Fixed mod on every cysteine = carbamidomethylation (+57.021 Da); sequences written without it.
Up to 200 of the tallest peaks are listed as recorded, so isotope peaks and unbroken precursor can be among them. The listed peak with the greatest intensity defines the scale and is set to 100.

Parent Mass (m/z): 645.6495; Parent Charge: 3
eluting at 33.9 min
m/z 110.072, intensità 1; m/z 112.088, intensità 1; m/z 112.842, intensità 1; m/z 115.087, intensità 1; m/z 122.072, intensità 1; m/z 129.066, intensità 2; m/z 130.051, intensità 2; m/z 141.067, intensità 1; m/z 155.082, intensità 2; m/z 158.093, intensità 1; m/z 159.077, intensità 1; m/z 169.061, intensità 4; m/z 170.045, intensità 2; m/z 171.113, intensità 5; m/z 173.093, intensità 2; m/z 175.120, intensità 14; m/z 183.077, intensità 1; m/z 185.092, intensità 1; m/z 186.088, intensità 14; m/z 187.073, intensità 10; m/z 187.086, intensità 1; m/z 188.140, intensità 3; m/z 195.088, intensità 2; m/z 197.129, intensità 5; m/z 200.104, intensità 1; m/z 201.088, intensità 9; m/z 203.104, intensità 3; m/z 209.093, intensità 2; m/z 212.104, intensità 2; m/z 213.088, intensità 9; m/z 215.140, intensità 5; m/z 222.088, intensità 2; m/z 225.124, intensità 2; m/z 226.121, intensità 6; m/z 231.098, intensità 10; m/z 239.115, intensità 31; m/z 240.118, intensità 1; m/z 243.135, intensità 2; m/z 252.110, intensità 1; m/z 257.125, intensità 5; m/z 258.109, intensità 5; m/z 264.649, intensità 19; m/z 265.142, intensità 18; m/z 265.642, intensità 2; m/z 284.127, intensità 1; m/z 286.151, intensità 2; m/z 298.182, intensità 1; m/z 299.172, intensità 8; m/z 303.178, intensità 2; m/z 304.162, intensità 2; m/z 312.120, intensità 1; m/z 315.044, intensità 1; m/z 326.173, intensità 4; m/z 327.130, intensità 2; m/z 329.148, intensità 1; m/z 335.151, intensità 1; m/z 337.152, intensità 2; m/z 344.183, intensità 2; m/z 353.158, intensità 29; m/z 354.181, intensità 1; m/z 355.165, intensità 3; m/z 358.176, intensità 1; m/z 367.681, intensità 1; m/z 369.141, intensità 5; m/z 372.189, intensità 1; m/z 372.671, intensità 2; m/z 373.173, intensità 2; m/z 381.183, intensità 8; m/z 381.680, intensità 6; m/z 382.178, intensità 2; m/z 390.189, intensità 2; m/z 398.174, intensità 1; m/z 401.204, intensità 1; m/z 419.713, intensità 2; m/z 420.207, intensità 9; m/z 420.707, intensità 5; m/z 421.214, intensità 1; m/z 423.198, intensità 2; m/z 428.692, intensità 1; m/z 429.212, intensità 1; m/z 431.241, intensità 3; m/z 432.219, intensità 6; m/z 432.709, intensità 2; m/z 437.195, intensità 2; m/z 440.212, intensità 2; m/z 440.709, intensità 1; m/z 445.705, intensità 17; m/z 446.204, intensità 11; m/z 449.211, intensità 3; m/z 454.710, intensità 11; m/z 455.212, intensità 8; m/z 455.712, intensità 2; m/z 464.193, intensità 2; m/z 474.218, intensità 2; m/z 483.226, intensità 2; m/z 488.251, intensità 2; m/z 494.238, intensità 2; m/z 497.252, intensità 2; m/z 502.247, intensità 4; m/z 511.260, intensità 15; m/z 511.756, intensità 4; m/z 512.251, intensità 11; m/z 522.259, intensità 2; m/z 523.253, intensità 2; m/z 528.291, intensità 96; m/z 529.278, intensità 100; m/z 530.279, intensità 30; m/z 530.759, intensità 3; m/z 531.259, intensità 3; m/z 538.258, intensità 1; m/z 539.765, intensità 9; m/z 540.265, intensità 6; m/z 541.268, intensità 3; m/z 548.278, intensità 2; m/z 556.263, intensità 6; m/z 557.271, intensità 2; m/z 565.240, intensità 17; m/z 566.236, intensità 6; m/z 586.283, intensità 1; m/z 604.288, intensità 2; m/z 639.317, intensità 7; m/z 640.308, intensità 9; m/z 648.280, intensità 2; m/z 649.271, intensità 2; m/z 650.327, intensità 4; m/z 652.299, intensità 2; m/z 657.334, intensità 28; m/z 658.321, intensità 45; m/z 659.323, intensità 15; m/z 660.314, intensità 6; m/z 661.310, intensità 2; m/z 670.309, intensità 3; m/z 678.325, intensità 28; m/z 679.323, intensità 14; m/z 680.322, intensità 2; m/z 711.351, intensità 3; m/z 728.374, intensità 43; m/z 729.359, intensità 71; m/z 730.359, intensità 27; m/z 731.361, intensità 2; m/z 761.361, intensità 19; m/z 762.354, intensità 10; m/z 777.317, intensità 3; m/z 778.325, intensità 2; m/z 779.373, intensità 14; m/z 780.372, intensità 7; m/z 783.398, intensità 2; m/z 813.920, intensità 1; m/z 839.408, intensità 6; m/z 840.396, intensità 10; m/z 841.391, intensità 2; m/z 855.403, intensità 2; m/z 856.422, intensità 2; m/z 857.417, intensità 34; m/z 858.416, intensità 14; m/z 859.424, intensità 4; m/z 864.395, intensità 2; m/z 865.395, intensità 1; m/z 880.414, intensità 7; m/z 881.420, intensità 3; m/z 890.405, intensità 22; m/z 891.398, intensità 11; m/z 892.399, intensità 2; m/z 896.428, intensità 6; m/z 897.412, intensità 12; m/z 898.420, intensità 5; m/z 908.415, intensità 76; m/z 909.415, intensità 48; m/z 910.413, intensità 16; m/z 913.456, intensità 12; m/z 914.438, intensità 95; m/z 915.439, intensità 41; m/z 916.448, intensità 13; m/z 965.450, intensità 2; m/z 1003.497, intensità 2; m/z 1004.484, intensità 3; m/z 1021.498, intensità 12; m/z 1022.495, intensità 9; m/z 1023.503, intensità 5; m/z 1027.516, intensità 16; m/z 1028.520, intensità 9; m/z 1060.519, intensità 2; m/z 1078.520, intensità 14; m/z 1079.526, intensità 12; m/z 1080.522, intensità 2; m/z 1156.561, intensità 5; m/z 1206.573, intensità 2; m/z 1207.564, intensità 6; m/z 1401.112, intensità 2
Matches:
1) THNPDLTELGQAEPQ(deam)QR, 70%
2) THNPDLTELGQ(deam)AEPQQR, 20%
3) THNPDLTELGQAEPQQ(deam)R, 5%
Positional isomers that this scan does not fully resolve.
Protein match: E3 ubiquitin-protein ligase CBL-C (CBLC, Q9ULV8) | Position in protein: 314-330 | Taxon: Homo sapiens
Fragment annotation for the leading candidate: 175.120 y1 | 303.178 y2 | 432.219 y3 | 529.278 y4 | 265.142 y4++ | 658.321 y5 | 729.359 y6 | 857.417 y7 | 429.212 y7++ | 914.438 y8 | 1027.516 y9 | 1156.561 y10 | 239.115 b2 | 353.158 b3 | 565.240 b5 | 678.325 b6 | 779.373 b7 | 390.189 b7++ | 908.415 b8 | 454.710 b8++ | 1021.498 b9 | 511.260 b9++ | 1078.520 b10 | 539.765 b10++ | 1206.573 b11 | 639.317 b12++ | 158.093 y1-NH3 | 286.151 y2-NH3 | 512.251 y4-NH3 | 640.308 y5-H2O | 711.351 y6-H2O | 839.408 y7-H2O | 840.396 y7-NH3 | 420.207 y7-H2O++ | 896.428 y8-H2O | 897.412 y8-NH3 | 449.211 y8-NH3++ | 335.151 b3-H2O | 660.314 b6-H2O | 761.361 b7-H2O | 762.354 b7-NH3 | 381.183 b7-H2O++ | 381.680 b7-NH3++ | 890.405 b8-H2O | 445.705 b8-H2O++ | 1003.497 b9-H2O | 1004.484 b9-NH3 | 502.247 b9-H2O++ | 1060.519 b10-H2O | 530.759 b10-H2O++ | 650.327 a6 | 880.414 a8 | 171.113 LG internal | 173.093 AE-CO internal | 183.077 AE-H2O internal | 185.092 PD-CO internal | 186.088 GQ internal | 197.129 LT-H2O internal | 200.104 QA internal | 201.088 AE internal | 203.104 TE-CO internal | 212.104 NP internal | 213.088 PD internal | 215.140 LT internal | 225.124 EL-H2O internal | 231.098 TE internal | 243.135 EL internal | 252.110 HN internal | 257.125 GQA internal | 258.109 Q(deam)Q internal | 299.172 LGQ internal | 326.173 PDL internal | 327.130 NPD internal | 329.148 QAE internal | 344.183 LTE internal | 355.165 PQ(deam)Q internal | 401.204 TELG internal | 464.193 HNPD internal | 556.263 PDLTE internal | 110.072 H immonium | 112.088 R-NH3 immonium | 240.118 b2 iso1 | 265.642 y4++ iso1 | 382.178 b7-NH3++ iso1 | 420.707 y7-H2O++ iso1 | 446.204 b8-H2O++ iso1 | 455.212 b8++ iso1 | 455.712 b8++ iso2 | 530.279 y4 iso1 | 531.259 b10-H2O++ iso1 | 540.265 b10++ iso1 | 557.271 PDLTE internal iso1 | 659.323 y5 iso1 | 679.323 b6 iso1 | 680.322 b6 iso2 | 730.359 y6 iso1 | 731.361 y6 iso2 | 780.372 b7 iso1 | 858.416 y7 iso1 | 859.424 y7 iso2 | 881.420 a8 iso1 | 898.420 y8-NH3 iso1 | 909.415 b8 iso1 | 910.413 b8 iso2 | 915.439 y8 iso1 | 916.448 y8 iso2 | 1022.495 b9 iso1 | 1023.503 b9 iso2 | 1028.520 y9 iso1 | 1079.526 b10 iso1 | 1080.522 b10 iso2

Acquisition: Sample species: Homo sapiens. Protein cleavage by trypsin. The method of fragmentation was HCD.